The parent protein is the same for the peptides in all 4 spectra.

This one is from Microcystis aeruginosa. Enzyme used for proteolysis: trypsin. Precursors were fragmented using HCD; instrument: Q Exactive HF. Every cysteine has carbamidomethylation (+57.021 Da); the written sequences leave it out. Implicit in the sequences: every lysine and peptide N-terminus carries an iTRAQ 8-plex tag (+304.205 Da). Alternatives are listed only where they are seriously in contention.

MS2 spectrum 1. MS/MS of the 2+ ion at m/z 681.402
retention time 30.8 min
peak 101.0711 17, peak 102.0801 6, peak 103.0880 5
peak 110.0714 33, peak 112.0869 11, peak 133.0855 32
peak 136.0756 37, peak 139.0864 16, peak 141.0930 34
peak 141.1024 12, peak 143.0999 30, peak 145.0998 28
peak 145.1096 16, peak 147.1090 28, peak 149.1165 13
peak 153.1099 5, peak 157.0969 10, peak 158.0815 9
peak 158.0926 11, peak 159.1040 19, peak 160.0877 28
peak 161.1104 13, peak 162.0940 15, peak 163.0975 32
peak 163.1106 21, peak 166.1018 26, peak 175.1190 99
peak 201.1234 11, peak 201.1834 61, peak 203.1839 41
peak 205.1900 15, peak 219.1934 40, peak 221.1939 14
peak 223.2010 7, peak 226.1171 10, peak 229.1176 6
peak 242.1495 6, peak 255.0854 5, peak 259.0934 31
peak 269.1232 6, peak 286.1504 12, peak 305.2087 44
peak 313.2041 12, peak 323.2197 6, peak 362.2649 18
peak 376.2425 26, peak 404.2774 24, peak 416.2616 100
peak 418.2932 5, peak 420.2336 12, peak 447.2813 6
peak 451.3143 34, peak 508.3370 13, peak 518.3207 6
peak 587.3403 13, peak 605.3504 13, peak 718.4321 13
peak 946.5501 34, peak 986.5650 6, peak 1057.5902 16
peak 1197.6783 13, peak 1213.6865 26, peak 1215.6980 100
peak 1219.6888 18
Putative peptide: AAASILDLQR (99%)
Interpreted peaks: 175.1190 = y1, 416.2616 = y3, 986.5650 = y9, 376.2425 = b1, 447.2813 = b2, 518.3207 = b3, 605.3504 = b4, 718.4321 = b5, 946.5501 = b7, 158.0926 = y1-NH3, 286.1504 = y2-NH3, 587.3403 = b4-H2O, 101.0711 = Imm-Q, 112.0869 = Imm-R-NH3, 305.2087 = tag ion

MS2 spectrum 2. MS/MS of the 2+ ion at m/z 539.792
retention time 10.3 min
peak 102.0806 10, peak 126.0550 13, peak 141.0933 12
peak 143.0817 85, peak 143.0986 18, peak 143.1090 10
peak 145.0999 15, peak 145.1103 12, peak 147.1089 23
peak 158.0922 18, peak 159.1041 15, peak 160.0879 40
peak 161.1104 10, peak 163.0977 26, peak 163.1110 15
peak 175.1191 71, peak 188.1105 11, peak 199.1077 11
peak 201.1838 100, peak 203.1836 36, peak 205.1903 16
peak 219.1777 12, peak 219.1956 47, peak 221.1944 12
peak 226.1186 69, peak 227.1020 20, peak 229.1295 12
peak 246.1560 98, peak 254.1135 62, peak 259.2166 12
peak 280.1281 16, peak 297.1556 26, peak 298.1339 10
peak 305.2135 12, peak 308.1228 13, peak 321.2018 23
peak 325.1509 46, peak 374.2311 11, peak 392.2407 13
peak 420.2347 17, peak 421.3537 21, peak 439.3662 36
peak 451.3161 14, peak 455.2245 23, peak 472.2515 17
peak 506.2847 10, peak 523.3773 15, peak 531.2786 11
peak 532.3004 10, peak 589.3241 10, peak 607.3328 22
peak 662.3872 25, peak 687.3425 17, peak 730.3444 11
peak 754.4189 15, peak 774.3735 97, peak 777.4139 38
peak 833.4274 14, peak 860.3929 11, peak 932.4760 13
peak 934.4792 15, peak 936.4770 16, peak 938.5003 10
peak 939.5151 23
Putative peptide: SGGTPEAR (95%)
Interpreted peaks: 175.1191 = y1, 246.1560 = y2, 472.2515 = y4, 687.3425 = y7, 392.2407 = b1, 506.2847 = b3, 607.3328 = b4, 833.4274 = b6, 158.0922 = y1-NH3, 229.1295 = y2-NH3, 455.2245 = y4-NH3, 589.3241 = b4-H2O, 531.2786 = p-NH3^2, 305.2135 = tag ion

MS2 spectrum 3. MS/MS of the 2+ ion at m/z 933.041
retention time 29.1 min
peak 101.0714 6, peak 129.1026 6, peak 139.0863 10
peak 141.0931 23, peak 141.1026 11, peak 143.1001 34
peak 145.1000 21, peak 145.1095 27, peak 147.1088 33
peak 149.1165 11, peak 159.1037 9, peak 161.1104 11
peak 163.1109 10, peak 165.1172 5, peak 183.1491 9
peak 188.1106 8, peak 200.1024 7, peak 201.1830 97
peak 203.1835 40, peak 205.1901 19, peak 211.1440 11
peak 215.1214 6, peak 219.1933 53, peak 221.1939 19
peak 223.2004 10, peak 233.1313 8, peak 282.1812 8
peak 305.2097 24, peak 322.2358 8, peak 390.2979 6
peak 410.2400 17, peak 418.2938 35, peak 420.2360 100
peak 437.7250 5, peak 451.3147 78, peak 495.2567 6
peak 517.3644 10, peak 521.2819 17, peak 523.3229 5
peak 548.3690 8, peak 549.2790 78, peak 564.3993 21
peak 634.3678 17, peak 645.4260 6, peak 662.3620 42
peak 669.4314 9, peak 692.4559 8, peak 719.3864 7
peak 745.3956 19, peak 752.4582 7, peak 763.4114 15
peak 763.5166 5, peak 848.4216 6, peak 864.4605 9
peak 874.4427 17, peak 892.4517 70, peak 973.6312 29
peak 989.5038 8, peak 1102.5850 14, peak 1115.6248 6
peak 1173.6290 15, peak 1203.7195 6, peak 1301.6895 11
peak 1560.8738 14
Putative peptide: DEITEPIAQIK (99%)
Interpreted peaks: 451.3147 = y1, 564.3993 = y2, 692.4559 = y3, 973.6312 = y6, 1203.7195 = y8, 420.2360 = b1, 549.2790 = b2, 662.3620 = b3, 763.4114 = b4, 892.4517 = b5, 989.5038 = b6, 1102.5850 = b7, 1173.6290 = b8, 1301.6895 = b9, 745.3956 = b4-H2O, 874.4427 = b5-H2O, 521.2819 = a2, 634.3678 = a3, 864.4605 = a5, 183.1491 = int PI-CO, 200.1024 = int AQ, 211.1440 = int PI, 282.1812 = int PIA, 410.2400 = int PIAQ, 523.3229 = int PIAQI, 101.0714 = Imm-Q, 305.2097 = tag ion

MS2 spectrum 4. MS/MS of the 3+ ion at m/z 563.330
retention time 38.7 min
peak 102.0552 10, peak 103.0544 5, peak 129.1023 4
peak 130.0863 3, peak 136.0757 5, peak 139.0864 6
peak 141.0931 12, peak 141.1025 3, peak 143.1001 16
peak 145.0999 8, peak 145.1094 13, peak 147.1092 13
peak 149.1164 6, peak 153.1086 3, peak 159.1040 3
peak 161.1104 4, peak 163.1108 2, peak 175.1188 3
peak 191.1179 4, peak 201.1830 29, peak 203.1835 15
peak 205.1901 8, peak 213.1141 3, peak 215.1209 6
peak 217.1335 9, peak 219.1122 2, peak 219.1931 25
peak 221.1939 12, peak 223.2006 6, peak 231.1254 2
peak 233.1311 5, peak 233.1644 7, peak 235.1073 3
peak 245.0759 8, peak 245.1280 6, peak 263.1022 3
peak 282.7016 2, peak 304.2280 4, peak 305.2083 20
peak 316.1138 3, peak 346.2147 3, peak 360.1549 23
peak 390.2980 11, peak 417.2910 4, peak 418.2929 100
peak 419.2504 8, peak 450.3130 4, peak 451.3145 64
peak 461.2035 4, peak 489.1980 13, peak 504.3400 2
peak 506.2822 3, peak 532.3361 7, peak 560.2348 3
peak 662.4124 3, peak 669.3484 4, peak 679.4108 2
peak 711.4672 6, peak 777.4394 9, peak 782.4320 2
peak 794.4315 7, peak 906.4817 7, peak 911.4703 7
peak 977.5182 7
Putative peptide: IPFDEAFLK (99%)
Interpreted peaks: 451.3145 = y1, 282.7016 = y2^2, 711.4672 = y3, 418.2929 = b1, 662.4124 = b3, 777.4394 = b4, 906.4817 = b5, 977.5182 = b6, 390.2980 = a1, 316.1138 = int DEA, 360.1549 = int PFD, 489.1980 = int PFDE, 560.2348 = int PFDEA, 102.0552 = Imm-E, 305.2083 = tag ion

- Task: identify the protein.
  Glucose-6-phosphate isomerase (pgi, B0JVE7).

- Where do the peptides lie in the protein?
  IPFDEAFLK (29-37), DEITEPIAQIK (85-95), SGGTPEAR (176-183), AAASILDLQR (453-462).

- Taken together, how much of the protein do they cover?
  Of 524 residues, they cover 38 (7%).